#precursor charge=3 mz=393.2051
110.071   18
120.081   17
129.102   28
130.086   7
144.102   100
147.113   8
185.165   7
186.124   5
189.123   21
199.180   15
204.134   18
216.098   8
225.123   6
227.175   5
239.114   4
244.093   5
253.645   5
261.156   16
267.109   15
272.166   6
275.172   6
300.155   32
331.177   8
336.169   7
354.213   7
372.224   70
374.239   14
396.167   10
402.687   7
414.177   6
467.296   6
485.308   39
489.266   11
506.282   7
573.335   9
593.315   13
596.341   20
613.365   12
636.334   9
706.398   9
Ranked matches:
- HEFKFDLGGK - 99%
Modifications: none; Monoisotopic mass: 1176.5928 Da; Precursor error: +0.6 ppm; Bonds covered: 8 of 9; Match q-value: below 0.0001; Neutral mass: 1176.593 Da; Residues the ladder does not order: H1-E2
What each peak is: y1 +K = 147.113, y2 +G = 204.134, y3 +G = 261.156, y4 +L = 374.239, y5 +D = 489.266, y6 +F = 636.334, b2 +HE = 267.109, b3 +F = 414.177, b6^2 +KFD = 402.687, y1-H2O = 129.102, y1-NH3 = 130.086, y2-H2O = 186.124, b3-H2O = 396.167, b5-H2O^2 = 336.169, a2 = 239.114, immonium H = 110.071, immonium F = 120.081

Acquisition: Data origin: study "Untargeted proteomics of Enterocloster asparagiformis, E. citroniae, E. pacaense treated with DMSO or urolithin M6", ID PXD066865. Sample conditions: material: cell lysate; treatment: vehicle (DMSO); time: 4 h. Digest: trypsin. Instrument | Orbitrap Fusion.